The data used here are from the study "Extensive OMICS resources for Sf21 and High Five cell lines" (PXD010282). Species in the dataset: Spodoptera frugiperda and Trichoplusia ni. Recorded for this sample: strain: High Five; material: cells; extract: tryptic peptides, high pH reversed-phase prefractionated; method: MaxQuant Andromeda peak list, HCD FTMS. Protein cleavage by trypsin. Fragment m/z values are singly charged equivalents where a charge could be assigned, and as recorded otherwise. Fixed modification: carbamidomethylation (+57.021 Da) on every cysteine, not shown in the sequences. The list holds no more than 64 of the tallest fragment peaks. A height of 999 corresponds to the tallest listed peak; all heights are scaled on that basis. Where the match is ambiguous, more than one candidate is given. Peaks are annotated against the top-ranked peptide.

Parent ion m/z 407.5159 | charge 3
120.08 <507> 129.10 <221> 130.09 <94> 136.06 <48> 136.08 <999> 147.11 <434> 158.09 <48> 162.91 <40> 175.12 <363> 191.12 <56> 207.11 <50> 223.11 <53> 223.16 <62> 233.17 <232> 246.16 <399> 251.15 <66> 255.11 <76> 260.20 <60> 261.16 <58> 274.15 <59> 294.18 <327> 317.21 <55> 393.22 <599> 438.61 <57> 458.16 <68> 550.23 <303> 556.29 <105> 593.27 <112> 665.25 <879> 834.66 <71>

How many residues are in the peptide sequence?
The peptide is 9 residues long.

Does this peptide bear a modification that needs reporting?
Modifications to report: none.

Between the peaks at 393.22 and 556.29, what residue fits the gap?
It works out to 163.07, which fits tyrosine (Y) (residue mass 163.06).

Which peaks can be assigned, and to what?
* 175.12 = y1
* 246.16 = y2
* 393.22 = y3
* 556.29 = y4
* 550.23 = b4
* 665.25 = b5
* 158.09 = y1-NH3
* 255.11 = b2-NH3
* 120.08 = immonium F
* 136.08 = immonium Y

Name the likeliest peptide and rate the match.
DRYDDYFAR
Reliability: 99%

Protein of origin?
E2 ubiquitin-conjugating enzyme (LOC126912188, A0A9R0E521, Spodoptera frugiperda), residues 139 to 147; it is shared, with other genes numbering 2.

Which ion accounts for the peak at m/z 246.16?
The ion y2 accounts for m/z 246.16: the last 2 residues (AR), charge 1+.